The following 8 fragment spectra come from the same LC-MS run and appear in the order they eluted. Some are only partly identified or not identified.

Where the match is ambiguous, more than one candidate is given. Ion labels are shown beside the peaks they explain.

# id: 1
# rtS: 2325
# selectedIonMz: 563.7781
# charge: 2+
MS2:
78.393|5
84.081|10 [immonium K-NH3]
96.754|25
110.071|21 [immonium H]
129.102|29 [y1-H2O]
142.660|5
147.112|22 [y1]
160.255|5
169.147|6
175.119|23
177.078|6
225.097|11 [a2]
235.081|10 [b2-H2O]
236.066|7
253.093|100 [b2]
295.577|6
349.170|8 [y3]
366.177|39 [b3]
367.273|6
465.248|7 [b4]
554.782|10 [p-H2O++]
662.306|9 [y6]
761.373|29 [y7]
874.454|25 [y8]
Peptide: DHLVNAQSDK (99%)
Molecular formula: C46H75N15O18

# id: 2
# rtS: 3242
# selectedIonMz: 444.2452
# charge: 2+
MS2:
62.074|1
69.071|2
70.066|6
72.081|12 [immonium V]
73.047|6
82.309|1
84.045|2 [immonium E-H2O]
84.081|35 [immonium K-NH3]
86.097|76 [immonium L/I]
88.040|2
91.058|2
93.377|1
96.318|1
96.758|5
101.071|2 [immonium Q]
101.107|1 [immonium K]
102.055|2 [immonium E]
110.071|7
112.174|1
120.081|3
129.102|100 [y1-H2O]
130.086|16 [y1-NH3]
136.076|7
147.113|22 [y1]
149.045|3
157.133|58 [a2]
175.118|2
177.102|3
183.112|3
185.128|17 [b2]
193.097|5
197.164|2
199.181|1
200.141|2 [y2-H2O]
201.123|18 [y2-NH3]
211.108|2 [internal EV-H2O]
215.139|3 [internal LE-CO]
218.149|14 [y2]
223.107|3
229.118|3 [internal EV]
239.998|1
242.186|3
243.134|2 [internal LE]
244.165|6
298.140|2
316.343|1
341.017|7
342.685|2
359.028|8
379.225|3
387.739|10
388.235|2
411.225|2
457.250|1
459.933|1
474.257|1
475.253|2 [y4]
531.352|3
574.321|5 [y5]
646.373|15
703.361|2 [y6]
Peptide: ALEVEQAK (98%)
Molecular formula: C38H66N10O14

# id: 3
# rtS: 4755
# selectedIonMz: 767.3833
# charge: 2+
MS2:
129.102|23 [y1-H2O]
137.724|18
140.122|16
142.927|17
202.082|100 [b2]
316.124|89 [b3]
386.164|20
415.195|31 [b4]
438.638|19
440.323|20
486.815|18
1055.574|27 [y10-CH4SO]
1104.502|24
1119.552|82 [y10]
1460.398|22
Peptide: SNNVPSM[+15.9949]DVDALKK (60%)

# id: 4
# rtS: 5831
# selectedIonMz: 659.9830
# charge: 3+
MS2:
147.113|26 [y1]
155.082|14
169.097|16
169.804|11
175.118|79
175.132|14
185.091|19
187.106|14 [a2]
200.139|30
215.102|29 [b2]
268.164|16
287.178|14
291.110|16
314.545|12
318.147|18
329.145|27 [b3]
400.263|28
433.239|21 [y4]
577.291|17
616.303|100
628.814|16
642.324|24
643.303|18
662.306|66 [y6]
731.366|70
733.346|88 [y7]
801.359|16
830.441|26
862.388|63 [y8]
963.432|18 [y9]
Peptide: VDNIQVASSTTEANDQGTK (90%)
Molecular formula: C79H132N24O35

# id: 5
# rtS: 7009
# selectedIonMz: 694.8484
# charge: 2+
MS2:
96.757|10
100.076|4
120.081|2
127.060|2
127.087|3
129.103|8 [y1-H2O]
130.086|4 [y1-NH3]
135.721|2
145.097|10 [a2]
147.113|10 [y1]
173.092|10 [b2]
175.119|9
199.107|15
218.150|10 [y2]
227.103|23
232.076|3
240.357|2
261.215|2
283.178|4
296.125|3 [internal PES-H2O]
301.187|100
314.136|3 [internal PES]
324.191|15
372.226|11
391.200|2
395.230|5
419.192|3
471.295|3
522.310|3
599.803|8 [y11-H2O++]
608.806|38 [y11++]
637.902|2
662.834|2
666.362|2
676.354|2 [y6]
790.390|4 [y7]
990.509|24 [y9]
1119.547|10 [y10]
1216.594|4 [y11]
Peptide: ATPESLNTDEIAK (99%)
Molecular formula: C58H97N15O24

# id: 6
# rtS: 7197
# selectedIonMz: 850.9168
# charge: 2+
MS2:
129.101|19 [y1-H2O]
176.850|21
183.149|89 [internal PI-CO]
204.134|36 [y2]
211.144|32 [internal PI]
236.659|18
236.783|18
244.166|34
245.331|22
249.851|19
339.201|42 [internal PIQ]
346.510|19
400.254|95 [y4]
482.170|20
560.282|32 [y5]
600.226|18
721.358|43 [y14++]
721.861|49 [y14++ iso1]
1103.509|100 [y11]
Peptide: SATPIQGSDANVC[+57.0215]PVGK (90%)
Molecular formula: C70H117N21O26S

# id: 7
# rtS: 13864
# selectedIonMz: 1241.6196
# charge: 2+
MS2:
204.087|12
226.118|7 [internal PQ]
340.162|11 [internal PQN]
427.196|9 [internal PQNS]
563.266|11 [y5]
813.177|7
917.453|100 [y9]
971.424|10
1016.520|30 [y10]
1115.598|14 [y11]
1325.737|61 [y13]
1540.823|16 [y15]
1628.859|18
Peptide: DAPQNSEISSQPIVVGPTVDSDVK (90%)
Molecular formula: C105H172N28O41

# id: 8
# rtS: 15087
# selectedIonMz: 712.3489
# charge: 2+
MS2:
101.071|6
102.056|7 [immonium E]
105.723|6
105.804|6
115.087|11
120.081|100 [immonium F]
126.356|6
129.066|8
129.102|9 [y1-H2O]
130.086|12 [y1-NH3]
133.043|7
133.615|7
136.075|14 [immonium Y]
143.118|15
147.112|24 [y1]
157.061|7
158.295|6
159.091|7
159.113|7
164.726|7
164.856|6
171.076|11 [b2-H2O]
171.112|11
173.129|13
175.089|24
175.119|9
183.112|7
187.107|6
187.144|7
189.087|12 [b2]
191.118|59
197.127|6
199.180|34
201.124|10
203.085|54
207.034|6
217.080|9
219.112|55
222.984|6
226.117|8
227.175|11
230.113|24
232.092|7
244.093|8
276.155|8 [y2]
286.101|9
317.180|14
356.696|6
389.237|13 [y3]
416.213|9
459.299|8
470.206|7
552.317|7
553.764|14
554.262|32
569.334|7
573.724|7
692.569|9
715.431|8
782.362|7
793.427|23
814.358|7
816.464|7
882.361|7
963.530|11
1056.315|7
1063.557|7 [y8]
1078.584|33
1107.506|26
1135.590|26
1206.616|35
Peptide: TSGDHFYNLIEK (90%)
Molecular formula: C64H94N16O21

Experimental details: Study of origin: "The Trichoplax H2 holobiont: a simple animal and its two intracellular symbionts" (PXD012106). The sample was sourced from Trichoplax sp. H2. The sample: material: whole animals. Digestion protease: trypsin. Which instrument and fragmentation? Q Exactive and HCD.